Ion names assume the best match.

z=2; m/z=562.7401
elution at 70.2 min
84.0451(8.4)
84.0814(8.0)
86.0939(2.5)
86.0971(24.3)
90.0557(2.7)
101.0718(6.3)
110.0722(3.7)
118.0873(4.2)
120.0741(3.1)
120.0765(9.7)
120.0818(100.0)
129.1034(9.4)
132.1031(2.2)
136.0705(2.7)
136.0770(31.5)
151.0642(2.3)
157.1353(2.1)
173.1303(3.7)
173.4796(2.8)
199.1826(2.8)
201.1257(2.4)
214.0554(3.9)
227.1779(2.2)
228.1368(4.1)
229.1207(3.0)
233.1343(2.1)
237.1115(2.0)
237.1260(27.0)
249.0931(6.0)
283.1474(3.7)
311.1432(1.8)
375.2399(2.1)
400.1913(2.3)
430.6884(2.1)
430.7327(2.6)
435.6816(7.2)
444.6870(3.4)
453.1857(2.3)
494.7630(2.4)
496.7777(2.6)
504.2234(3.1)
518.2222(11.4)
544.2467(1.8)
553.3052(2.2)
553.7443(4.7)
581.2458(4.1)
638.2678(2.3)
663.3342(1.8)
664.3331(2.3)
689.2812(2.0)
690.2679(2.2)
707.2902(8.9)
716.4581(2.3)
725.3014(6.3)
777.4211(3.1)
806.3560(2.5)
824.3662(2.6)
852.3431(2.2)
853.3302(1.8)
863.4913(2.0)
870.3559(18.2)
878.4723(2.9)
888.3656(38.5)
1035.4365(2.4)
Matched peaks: y1 +A = 90.0557; y2 +F = 237.1260; y3 +Y = 400.1913; y5 +GS = 544.2467; b2 +TM[Oxidation] = 249.0931; b4 +FG = 453.1857; b5 +Q = 581.2458; b6 +G = 638.2678; b7 +S = 725.3014; b8 +Y = 888.3656; b9 +F = 1035.4365; b7-H2O = 707.2902; b8-CH4SO = 824.3662; b8-H2O = 870.3559; parent-H2O^2 = 553.7443; internal YF-CO = 283.1474; internal YF = 311.1432; imm Q-NH3 = 84.0451; imm Q = 101.0718; imm F = 120.0818; imm Y = 136.0770
Call: TM[Oxidation]FGQGSYFA
Probability: 99%
Elemental formula: C51H69N11O16S
Mass error: +1.1 ppm
Intensity explained: 63%
Cleavages seen: 7 of 9
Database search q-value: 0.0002
Protein's organism: Homo sapiens
Residues the ladder does not order: T1-M2, F3-G4

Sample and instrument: Species sampled: Homo sapiens. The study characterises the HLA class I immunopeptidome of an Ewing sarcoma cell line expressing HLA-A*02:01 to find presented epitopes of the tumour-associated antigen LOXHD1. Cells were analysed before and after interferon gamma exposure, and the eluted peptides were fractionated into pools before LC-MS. Which protease was used? None; the peptides were measured undigested. Measured on Orbitrap Fusion (HCD).